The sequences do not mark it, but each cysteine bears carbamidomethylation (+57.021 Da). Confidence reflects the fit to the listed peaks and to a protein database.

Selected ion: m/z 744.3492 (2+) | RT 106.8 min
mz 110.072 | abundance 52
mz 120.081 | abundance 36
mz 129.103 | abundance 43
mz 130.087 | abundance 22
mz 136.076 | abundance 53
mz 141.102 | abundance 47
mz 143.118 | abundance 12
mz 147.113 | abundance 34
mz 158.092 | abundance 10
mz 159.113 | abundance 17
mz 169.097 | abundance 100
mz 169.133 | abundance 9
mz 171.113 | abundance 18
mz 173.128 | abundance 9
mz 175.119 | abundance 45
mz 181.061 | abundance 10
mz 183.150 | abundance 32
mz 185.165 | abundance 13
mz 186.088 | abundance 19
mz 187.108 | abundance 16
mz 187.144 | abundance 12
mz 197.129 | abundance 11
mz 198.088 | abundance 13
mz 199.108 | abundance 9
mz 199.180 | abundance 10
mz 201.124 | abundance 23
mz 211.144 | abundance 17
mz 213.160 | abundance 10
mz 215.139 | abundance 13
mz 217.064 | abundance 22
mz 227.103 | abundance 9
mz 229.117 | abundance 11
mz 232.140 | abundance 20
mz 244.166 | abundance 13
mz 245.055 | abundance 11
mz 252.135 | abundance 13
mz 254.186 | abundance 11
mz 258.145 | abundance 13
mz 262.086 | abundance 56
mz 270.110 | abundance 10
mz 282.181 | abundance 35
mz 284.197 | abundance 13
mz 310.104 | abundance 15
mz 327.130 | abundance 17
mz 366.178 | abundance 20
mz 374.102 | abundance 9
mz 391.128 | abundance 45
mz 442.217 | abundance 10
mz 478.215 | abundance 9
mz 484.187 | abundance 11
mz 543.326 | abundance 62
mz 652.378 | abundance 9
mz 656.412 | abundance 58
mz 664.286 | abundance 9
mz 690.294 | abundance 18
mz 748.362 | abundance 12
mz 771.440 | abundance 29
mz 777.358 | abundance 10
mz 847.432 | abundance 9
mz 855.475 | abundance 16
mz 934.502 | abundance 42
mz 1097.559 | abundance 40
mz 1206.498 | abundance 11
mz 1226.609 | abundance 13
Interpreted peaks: 543.326 = y5, 656.412 = y6, 262.086 = b2, 136.076 = Imm-Y, 175.119 = y1, 391.128 = b3, 934.502 = y8, 1097.559 = y9, 771.440 = y7, 232.140 = y2, 327.130 = b3-CH4SO, 198.088 = b2-CH4SO, 1226.609 = y10, 158.092 = y1-NH3, 374.102 = b3-NH3
Suggested sequence: M[Oxidation]NEYYDLPTIGR (99%)
PTMs: oxidation on M1; Formula: C65H98N16O22S; Monoisotopic mass: 1486.6762 Da; Precursor mass error: +5.1 ppm; Bond coverage: 8 of 11; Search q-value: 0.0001; Organism: Caenorhabditis elegans; Measured neutral mass: 1486.684 Da

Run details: Organisms in this study: Caenorhabditis elegans and Homo sapiens. Enzyme used for proteolysis: trypsin. Instrument: Q Exactive HF, HCD.